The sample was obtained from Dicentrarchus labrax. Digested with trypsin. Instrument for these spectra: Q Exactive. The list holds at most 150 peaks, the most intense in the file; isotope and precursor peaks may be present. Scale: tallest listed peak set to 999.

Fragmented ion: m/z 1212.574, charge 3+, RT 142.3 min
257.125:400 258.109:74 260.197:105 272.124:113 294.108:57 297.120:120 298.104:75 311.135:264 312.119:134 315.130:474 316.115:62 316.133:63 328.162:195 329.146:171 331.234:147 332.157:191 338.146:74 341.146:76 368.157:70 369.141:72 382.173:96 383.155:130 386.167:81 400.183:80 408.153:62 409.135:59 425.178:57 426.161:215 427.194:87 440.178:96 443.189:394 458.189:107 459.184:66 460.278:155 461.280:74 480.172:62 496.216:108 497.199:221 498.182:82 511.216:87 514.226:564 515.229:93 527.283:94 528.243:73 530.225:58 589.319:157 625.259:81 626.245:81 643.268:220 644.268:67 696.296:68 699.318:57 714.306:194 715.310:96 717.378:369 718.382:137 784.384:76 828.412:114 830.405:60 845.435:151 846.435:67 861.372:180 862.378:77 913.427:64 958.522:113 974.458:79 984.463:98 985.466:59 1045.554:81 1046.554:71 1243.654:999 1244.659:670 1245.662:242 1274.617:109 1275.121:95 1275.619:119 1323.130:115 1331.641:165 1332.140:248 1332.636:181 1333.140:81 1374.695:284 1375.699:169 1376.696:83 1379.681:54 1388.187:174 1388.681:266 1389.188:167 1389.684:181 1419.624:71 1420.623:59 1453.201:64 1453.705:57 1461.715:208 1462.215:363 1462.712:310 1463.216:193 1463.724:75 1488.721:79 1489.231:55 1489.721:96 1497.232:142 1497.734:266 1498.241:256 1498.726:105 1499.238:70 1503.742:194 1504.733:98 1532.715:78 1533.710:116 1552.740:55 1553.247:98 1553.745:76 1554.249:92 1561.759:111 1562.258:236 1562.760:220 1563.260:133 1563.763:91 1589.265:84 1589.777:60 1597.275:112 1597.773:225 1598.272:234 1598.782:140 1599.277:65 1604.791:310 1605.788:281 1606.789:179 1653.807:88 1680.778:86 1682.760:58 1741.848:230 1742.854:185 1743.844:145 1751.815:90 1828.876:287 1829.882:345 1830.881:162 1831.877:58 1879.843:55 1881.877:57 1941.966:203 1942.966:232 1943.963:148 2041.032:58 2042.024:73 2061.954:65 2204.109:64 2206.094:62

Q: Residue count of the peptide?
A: 33 residues.

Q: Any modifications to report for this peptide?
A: No, there is none to report.

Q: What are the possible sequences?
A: DAQQAEAFLNSQEYVLSHTEMPTSLQGAEEAIK (99%)

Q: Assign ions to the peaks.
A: 260.197 is y(2); 331.234 is y(3); 460.278 is y(4); 589.319 is y(5); 717.378 is y(7); 845.435 is y(8); 958.522 is y(9); 1045.554 is y(10); 1243.654 is y(12); 1374.695 is y(13); 1503.742 is y(14); 1604.791 is y(15); 1741.848 is y(16); 1828.876 is y(17); 1941.966 is y(18); 2041.032 is y(19); 2204.109 is y(20); 1274.617 is y(23)^2; 1331.641 is y(24)^2; 1388.187 is y(25)^2; 1461.715 is y(26)^2; 1497.232 is y(27)^2; 1561.759 is y(28)^2; 1597.275 is y(29)^2; 315.130 is b(3); 443.189 is b(4); 514.226 is b(5); 643.268 is b(6); 714.306 is b(7); 861.372 is b(8); 974.458 is b(9); 828.412 is y(8)-NH3; 1323.130 is y(24)-NH3^2; 1453.201 is y(26)-NH3^2; 1488.721 is y(27)-NH3^2; 1552.740 is y(28)-H2O^2; 297.120 is b(3)-H2O; 298.104 is b(3)-NH3; 425.178 is b(4)-H2O; 426.161 is b(4)-NH3; 496.216 is b(5)-H2O; 497.199 is b(5)-NH3; 625.259 is b(6)-H2O; 626.245 is b(6)-NH3; 696.296 is b(7)-H2O; 257.125 is int(QQ); 258.109 is int(QE); 272.124 is int(AEA); 311.135 is int(QAE-H2O); 328.162 is int(AQQ); 329.146 is int(QAE); 368.157 is int(HTE); 386.167 is int(QGAE); 400.183 is int(QAEA); 459.184 is int(NSQE); 527.283 is int(PTSLQ); 316.133 is b(3) iso1; 461.280 is y(4) iso1; 515.229 is b(5) iso1; 644.268 is b(6) iso1; 715.310 is b(7) iso1; 718.382 is y(7) iso1; 846.435 is y(8) iso1; 862.378 is b(8) iso1; 1046.554 is y(10) iso1; 1244.659 is y(12) iso1; 1245.662 is y(12) iso2; 1275.121 is y(23)^2 iso1; 1275.619 is y(23)^2 iso2; 1332.140 is y(24)^2 iso1; 1332.636 is y(24)^2 iso2; 1333.140 is y(24)^2 iso3; 1375.699 is y(13) iso1; 1376.696 is y(13) iso2; 1388.681 is y(25)^2 iso1; 1389.188 is y(25)^2 iso2; 1389.684 is y(25)^2 iso3; 1453.705 is y(26)-NH3^2 iso1; 1462.215 is y(26)^2 iso1; 1462.712 is y(26)^2 iso2; 1463.216 is y(26)^2 iso3; 1489.231 is y(27)-NH3^2 iso1; 1489.721 is y(27)-NH3^2 iso2; 1497.734 is y(27)^2 iso1; 1498.241 is y(27)^2 iso2; 1504.733 is y(14) iso1; 1553.247 is y(28)-H2O^2 iso1; 1553.745 is y(28)-H2O^2 iso2; 1554.249 is y(28)-H2O^2 iso3; 1562.258 is y(28)^2 iso1; 1562.760 is y(28)^2 iso2; 1563.260 is y(28)^2 iso3; 1597.773 is y(29)^2 iso1; 1598.272 is y(29)^2 iso2; 1598.782 is y(29)^2 iso3; 1605.788 is y(15) iso1; 1606.789 is y(15) iso2; 1742.854 is y(16) iso1; 1743.844 is y(16) iso2; 1829.882 is y(17) iso1; 1830.881 is y(17) iso2; 1831.877 is y(17) iso3; 1942.966 is y(18) iso1; 1943.963 is y(18) iso2; 2042.024 is y(19) iso1

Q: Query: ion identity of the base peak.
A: Assignment for m/z 1243.654: y(12), i.e. the last 12 residues (PTSLQGAEEAIK), charge 1+.

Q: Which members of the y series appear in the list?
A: y2, y3, y4, y5, y7, y8, y9, y10, y12, y13, y14, y15, y16, y17, y18, y19, y20, y23, y24, y25, y26, y27, y28 and y29.